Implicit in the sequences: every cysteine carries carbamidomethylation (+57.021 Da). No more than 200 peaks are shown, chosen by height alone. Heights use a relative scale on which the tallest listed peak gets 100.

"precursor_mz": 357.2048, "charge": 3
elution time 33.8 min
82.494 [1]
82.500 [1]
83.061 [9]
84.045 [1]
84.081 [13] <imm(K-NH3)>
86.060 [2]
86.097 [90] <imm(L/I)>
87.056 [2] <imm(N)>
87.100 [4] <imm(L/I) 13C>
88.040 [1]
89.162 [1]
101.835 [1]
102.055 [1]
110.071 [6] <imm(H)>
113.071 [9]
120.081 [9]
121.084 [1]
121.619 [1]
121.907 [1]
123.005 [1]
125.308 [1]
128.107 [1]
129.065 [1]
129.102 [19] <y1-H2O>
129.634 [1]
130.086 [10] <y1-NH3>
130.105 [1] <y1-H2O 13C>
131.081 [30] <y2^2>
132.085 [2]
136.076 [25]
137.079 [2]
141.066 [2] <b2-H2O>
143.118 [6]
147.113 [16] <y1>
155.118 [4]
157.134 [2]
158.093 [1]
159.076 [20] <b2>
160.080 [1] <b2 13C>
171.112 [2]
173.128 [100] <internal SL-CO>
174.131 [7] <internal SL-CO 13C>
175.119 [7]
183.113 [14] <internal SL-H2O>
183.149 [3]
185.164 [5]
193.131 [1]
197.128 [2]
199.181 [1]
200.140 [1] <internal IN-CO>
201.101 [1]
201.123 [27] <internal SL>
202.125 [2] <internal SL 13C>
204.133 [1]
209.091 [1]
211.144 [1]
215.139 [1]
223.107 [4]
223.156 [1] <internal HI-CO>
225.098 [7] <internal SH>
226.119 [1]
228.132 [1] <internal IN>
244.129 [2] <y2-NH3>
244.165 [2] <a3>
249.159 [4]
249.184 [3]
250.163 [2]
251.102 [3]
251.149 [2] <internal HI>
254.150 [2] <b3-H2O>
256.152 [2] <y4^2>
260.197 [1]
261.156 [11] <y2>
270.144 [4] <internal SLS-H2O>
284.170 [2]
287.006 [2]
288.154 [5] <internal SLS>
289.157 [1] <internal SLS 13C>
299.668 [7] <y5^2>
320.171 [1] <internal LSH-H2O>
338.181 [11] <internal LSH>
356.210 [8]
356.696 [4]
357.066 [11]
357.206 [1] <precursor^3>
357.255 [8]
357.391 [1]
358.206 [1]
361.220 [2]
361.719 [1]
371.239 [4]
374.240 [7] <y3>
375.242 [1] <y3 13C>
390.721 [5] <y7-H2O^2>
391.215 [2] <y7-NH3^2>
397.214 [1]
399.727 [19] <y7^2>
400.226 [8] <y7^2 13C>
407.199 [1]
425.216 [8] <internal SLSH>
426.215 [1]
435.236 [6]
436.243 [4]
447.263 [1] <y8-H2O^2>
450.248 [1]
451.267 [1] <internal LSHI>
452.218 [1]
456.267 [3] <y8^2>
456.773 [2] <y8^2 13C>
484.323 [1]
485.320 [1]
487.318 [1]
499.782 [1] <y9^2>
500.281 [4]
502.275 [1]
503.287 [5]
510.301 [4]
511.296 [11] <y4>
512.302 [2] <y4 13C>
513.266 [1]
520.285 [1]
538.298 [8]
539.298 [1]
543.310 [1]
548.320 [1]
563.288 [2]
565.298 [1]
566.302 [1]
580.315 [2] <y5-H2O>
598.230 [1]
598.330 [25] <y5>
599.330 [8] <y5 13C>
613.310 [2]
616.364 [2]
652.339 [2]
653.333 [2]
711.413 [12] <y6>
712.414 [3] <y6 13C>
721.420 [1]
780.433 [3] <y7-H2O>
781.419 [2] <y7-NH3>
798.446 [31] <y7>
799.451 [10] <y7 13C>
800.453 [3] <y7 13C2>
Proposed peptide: ASLSLSHINK - 99%
Mods: none; Formula: C46H80N14O15; Precursor mass error: -0.2 ppm; Explained intensity: 72%; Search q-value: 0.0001; Order not shown by the fragments: none

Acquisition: Enzyme: trypsin.